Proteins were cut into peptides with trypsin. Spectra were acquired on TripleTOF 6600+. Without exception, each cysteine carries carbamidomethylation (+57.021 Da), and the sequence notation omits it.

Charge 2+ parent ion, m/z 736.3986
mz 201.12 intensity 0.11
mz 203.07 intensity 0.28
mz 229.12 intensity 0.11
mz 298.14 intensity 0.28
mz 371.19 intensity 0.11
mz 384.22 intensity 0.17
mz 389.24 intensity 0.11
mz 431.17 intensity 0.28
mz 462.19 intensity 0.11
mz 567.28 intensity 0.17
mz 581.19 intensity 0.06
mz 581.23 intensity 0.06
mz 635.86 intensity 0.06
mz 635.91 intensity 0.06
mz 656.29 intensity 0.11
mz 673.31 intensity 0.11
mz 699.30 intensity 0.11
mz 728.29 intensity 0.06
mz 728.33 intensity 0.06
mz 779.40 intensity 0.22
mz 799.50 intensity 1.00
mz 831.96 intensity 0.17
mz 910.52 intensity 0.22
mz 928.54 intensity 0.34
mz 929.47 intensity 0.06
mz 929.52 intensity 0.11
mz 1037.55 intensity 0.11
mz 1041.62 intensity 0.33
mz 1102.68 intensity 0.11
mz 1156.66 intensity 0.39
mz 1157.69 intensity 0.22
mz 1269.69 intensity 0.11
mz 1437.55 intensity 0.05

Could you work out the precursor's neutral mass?
Evaluating 2 × (m/z − 1.00728) gives 1470.783 Da.

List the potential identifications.
* DSLDLEPISLLEK (very high)

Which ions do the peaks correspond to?
203.07: b2
298.14: b3-18
389.24: y3
431.17: b4
673.31: b6
799.50: y7
910.52: y8-18
928.54: y8
1041.62: y9
1156.66: y10